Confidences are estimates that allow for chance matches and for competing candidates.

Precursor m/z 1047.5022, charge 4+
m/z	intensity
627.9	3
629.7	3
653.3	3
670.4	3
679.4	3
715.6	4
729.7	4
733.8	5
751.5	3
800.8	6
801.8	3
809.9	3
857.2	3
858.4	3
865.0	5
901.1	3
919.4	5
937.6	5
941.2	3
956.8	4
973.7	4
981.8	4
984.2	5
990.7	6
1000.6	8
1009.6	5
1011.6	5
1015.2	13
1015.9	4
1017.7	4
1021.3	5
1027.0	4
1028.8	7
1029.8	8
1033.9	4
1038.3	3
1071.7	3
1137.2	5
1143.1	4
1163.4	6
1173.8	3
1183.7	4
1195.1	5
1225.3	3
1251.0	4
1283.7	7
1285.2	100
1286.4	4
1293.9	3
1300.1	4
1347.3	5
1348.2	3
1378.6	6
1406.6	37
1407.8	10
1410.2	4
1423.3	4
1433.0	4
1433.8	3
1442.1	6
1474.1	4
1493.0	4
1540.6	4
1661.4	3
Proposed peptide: TEEQKTEVEETAGSVPAEELVEM(ox)DAEPQEAEPAKELVK picked at isotope +1, 0.50 / TEEQKTEVEETAGSVPAEELVEM(ox)DAEPQ(deam)EAEPAKELVK, 0.25
The extra dalton could be deamidation or an isotope peak.
Neutral mass: 4185.980 Da (M+1 peak)
Annotated peaks (top candidate): y18++ 1015.2; y26++ 1406.6

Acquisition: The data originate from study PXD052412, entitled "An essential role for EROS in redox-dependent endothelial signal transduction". Sample species: Homo sapiens. Recorded for this sample: strain: HUVEC; material: cells. Enzyme used for proteolysis: trypsin. Instrument = LTQ Orbitrap Elite; fragmentation = CID. Fragment m/z values are accurate only to about 0.5.